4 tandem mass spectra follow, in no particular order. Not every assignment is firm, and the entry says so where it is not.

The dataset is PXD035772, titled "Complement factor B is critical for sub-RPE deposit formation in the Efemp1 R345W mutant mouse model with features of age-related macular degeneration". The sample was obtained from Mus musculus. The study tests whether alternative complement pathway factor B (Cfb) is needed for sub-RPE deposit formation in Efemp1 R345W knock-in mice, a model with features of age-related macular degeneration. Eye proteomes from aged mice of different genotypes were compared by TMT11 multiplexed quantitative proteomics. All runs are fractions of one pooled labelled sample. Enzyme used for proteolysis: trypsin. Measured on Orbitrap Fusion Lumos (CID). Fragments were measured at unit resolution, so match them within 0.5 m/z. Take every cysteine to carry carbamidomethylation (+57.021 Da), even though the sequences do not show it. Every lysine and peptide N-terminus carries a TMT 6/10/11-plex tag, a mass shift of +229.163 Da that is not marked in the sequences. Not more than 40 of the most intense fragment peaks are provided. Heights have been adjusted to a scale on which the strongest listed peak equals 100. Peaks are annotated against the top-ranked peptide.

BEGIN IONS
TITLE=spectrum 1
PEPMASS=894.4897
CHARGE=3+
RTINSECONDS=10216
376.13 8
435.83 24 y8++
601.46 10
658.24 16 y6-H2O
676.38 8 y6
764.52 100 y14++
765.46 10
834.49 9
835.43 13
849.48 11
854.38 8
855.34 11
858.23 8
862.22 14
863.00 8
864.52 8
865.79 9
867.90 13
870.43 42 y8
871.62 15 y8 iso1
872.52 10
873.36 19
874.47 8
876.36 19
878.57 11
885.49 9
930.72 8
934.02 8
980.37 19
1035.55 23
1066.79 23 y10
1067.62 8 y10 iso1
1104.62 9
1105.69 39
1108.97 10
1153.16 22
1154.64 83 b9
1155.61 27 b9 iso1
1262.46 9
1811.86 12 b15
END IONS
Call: TQPPPPPPLPGM[Oxidation]CPVPPPPPLPR
Match confidence: low
Measured neutral mass: 2680.447 Da

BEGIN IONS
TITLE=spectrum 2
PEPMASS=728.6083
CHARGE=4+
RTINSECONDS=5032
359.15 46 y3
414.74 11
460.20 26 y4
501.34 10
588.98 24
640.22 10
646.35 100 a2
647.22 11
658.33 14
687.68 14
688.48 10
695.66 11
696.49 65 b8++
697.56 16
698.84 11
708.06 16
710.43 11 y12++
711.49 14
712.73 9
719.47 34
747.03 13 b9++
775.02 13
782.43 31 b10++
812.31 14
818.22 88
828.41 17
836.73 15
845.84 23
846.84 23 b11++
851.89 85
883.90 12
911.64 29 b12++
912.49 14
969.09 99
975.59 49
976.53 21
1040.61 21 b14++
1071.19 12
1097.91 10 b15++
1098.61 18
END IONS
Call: SKLPEYSQTAEEEEDQETPSR
Match confidence: very high
Error: -3.3 ppm; Matched intensity: 35%; Measured neutral mass: 2910.404 Da; Order not fixed by the main ion series: S1-Q8, Q16-E17, P19-R21

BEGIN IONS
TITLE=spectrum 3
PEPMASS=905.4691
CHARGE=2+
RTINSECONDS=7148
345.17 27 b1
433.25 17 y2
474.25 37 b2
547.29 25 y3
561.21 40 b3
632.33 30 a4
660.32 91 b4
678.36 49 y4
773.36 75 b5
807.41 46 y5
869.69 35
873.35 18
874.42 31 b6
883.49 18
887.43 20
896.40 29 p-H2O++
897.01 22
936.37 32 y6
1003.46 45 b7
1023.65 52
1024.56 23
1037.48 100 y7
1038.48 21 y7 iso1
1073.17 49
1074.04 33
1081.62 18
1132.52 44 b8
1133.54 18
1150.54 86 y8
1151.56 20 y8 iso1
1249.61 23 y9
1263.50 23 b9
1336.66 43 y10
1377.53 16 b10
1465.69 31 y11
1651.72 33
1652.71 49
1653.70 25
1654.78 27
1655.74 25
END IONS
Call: DESVITEEMNGK
Match confidence: very high
Error: +0.3 ppm; Matched intensity: 68%; Measured neutral mass: 1808.924 Da; Order not fixed by the main ion series: G11-K12

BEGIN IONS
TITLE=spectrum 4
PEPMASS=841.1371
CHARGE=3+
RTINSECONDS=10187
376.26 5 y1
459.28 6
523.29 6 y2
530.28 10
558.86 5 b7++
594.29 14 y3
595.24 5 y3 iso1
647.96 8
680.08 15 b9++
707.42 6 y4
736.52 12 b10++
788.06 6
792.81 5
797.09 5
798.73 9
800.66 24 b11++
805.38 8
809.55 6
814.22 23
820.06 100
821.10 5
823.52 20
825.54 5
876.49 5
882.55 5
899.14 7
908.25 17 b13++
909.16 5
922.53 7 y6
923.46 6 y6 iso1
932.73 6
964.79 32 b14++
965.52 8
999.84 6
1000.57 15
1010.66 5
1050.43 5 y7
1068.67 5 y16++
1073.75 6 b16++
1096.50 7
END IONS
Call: RM[Oxidation]VQNLEIELQSQLAM[Oxidation]K
Match confidence: moderate
Measured neutral mass: 2520.389 Da